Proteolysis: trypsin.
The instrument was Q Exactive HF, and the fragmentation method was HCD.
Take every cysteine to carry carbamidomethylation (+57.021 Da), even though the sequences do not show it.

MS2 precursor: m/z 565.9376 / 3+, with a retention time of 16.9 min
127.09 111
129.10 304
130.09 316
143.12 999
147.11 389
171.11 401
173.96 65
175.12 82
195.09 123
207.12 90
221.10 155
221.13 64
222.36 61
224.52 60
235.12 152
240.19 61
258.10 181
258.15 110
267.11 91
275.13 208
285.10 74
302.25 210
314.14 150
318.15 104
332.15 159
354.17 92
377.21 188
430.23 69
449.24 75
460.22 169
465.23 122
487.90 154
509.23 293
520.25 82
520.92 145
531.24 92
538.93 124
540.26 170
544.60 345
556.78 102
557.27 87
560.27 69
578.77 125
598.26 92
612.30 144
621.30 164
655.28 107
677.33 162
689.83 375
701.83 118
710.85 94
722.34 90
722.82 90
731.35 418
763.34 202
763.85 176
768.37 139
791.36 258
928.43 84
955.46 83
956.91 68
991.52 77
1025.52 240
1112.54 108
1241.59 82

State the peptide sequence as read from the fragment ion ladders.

Converting the precursor at m/z 565.9376 (3+) to neutral mass gives 1694.791 Da.

y ladder (C-terminus first), start = water + proton (19.018):
y1 147.11: +128.09 = K
y3 377.21: +230.10 = possibly E + T, or M + V
y4 540.26: +163.05 = Y
y5 677.33: +137.07 = H
y6 791.36: +114.03 = N
y7 928.43: +137.07 = H
y9 1112.54: +184.11 = possibly A + L/I
y10 1241.59: +129.05 = E
From the last y ion to the whole peptide (MH+): 454.21 = an unresolved gap

b series | from N-terminus | start H+ (1.007):
b2 171.11: +170.10 = possibly A + V, or G + L/I
b3 318.15: +147.04 = M(+15.99)
b(n) 655.28: +337.13 = an unresolved gap
b(n) 768.37: +113.09 = L/I

Joining the ladders at b 318.15 and y 1241.59: 137.07 = H
Joining the ladders at b 655.28 and y 1112.54: 71.01 = A

Combined: {170.10}M[Oxidation]HEALHNHY{230.10}K. These steps give only the mass of each gap. L stands for leucine or isoleucine, which have the same mass.

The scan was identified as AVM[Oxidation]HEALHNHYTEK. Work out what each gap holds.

The gap of 170.10 is AV, calculated 170.106.
The gap of 230.10 is TE, calculated 230.090.
Peptide mass: 1694.783 Da (calculated).

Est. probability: 0.99
Assigned peaks:
- a2, 143.12
- y12-CH4SO 2+, 731.35
- b2, 171.11
- y1, 147.11
- y11 2+, 689.83
- p-CH4SO 3+, 544.60
- y1-NH3, 130.09
- y1-H2O, 129.10
- y12 3+, 509.23
- y6, 791.36
- y12 2+, 763.34
- y3, 377.21
- y4, 540.26
- y11 3+, 460.22
- y10 2+, 621.30
- y5, 677.33
- y10-H2O 2+, 612.30
- b7, 768.37
- b10 2+, 578.77
- b12-H2O 2+, 701.83
- y2-H2O, 258.15
- y9, 1112.54
- b6, 655.28
- b3, 318.15
- y9 2+, 556.78
- int(HE), 267.11
- y7, 928.43
- y10, 1241.59
- b5-CH4SO, 520.25
- int(M[Oxidation]H), 285.10
- p-NH3 3+, 560.27